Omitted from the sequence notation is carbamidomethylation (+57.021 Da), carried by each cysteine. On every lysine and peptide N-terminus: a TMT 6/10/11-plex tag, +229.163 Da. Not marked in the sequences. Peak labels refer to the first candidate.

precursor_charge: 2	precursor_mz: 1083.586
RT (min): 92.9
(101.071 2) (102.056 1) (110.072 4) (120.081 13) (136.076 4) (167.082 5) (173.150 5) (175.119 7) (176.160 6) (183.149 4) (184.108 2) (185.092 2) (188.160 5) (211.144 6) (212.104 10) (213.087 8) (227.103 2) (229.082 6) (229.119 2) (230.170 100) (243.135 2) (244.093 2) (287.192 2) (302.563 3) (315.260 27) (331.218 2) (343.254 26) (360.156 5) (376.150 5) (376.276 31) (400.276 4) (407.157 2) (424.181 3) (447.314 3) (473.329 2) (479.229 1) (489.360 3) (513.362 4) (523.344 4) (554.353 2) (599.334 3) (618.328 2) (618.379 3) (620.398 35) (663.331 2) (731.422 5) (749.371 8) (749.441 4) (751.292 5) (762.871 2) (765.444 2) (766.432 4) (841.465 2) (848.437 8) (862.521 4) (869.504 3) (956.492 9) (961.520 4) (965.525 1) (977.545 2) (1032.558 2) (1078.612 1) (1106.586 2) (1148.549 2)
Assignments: 376.276 y1, 523.344 y2, 620.398 y3, 749.441 y4, 862.521 y5, 977.545 y6, 1106.586 y7, 343.254 b1, 554.353 b3, 766.432 b5, 731.422 y4-H2O, 618.328 y8-H2O++, 749.371 y10-H2O++, 315.260 a1, 360.156 internal PDF, 424.181 internal PNPD, 751.292 internal PDFFED, 102.056 E immonium, 120.081 F immonium, 230.170 cleaved tag
Putative peptide: IPNPDFFEDLEPFK
Probability correct: 0.99
PTMs: only the fixed ones
Chemical formula: C98[13C]8H154N18[15N]2O28
Calculated monoisotopic mass: 2165.1451 Da
Bond coverage: 10 of 13
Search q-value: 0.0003
Protein match: Calnexin (Canx, P35564)
Position in protein: 403-416
Measured neutral mass: 2165.157 Da
Order taken from the database: P2-N3, P4-D5

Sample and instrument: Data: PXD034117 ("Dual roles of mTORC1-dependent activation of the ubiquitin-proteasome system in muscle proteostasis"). The sample derives from Mus musculus. The sample: material: skeletal muscle. Enzyme used for proteolysis: trypsin. Instrument for these spectra: Q Exactive HF.